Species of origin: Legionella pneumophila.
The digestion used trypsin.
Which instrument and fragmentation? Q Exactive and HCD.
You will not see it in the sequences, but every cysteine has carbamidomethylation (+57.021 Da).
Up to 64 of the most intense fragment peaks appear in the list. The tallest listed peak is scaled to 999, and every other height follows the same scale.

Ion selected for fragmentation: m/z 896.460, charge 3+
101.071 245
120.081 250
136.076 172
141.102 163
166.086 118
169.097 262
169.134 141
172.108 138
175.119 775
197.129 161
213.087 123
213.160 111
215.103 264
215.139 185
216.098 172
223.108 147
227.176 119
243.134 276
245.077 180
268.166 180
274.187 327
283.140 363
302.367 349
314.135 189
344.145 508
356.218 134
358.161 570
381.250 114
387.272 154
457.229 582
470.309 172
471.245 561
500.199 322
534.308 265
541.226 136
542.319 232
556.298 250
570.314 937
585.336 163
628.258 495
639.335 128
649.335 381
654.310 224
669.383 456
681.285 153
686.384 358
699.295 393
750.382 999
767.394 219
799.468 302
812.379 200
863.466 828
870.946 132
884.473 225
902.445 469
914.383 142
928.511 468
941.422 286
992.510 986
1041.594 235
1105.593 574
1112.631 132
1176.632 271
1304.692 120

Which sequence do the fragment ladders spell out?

At charge 3+, a precursor m/z of 896.460 gives a neutral mass of 2686.358 Da.

Start at 19.018 (water plus a proton) and follow the y series from the C-terminus:
y1 175.119: +156.101 = R
y2 274.187: +99.068 = V
y3 387.272: +113.085 = L/I
y4 534.308: +147.036 = M(+15.99)
y5 649.335: +115.027 = D
y6 750.382: +101.047 = T
y7 863.466: +113.084 = L/I
y8 992.510: +129.044 = E
y9 1105.593: +113.083 = L/I
y10 1176.632: +71.039 = A
y11 1304.692: +128.060 = Q
Last y -> MH+ (whole peptide): 1382.67 = residues not identified by this step

Series: b; read from: N-terminus; start: a proton (1.007):
b2 215.103: +214.096 = a gap that could be D + V
b3 344.145: +129.042 = E
b4 457.229: +113.084 = L/I
b5 570.314: +113.085 = L/I
b6 669.383: +99.069 = V
b8 884.473: +215.090 = a gap that could be N + T, or Q + S

From b 884.473, y 1304.692 and the neutral mass: 499.21 = residues not identified by this step

These singly charged ions give only part of the sequence: [214.096 Da]ELLV[215.090 Da][499.21 Da]QALELTDM(+15.99)LVR. L is written for L/I.

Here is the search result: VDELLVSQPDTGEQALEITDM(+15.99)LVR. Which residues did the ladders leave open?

- VD: calculated 214.095, observed 214.096
- SQ: calculated 215.091, observed 215.090
- PDTGE: calculated 499.191, observed 499.21
Whole peptide: calculated 2686.337 Da, measured 2686.358.

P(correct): 0.90
Fragment annotation: immonium Q (101.071); y1 (175.119); int. IT-18 (197.129); int. PD (213.087); int. LV (213.160); b2 (215.103); int. IT (215.139); int. SQ (216.098); int. LL (227.176); int. EL (243.134); int. DE (245.077); y2 (274.187); int. PDT (314.135); b3 (344.145); int. ELL (356.218); int. DEL (358.161); y3 (387.272); b4 (457.229); y4-64 (470.309); int. DELL (471.245); int. PDTGE (500.199); y4 (534.308); a5 (542.319); b5 (570.314); y5-64 (585.336); int. PDTGEQ (628.258); y5 (649.335); b6 (669.383); y6-64 (686.384); y6 (750.382); y7-64 (799.468); y7 (863.466); b8 (884.473); y16^2+ (902.445); y8-64 (928.511); y8 (992.510); y9-64 (1041.594); y9 (1105.593); y10-64 (1112.631); y10 (1176.632); y11 (1304.692)